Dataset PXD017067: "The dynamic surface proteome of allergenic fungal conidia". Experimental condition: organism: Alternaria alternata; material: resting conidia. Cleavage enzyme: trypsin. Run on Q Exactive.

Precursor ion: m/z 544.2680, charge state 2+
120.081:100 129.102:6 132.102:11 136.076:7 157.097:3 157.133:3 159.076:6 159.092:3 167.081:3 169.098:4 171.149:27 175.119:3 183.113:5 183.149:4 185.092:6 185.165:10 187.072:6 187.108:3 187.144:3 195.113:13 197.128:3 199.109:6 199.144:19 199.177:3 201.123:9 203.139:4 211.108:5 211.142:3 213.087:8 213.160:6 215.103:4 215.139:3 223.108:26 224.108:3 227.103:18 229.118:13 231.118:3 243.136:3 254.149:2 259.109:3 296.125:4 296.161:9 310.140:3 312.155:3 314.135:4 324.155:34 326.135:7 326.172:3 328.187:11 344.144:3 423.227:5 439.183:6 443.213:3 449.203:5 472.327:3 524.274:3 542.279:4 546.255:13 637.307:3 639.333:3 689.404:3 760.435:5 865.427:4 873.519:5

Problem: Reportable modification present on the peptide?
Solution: None to report.

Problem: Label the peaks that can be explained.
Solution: y2 +FG (223.108) | y4 +PE (449.203) | y5 +P (546.255) | b2 +VV (199.144) | b3 +E (328.187) | b5 +VD (542.279) | b6 +P (639.333) | b8 +PE (865.427) | b5-H2O (524.274) | a2 (171.149) | DP-CO internal (185.092) | VD-CO internal (187.108) | PP internal (195.113) | PE-CO internal (199.109) | VE-CO internal (201.123) | VE-H2O internal (211.108) | DP internal (213.087) | VD internal (215.103) | PE internal (227.103) | VE internal (229.118) | DPP internal (310.140) | VDP internal (312.155) | PPE internal (324.155) | EVD-H2O internal (326.135) | EVD internal (344.144) | DPPE internal (439.183) | VEVD internal (443.213) | immonium F (120.081)

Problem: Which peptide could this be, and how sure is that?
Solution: VVEVDPPEFG
Est. probability: 0.98

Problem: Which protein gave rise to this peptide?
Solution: AAA ATPase (AA0117_g7251, A0A177DV76, Alternaria alternata), residues 182 to 191.

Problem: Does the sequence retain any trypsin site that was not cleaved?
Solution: No missed sites.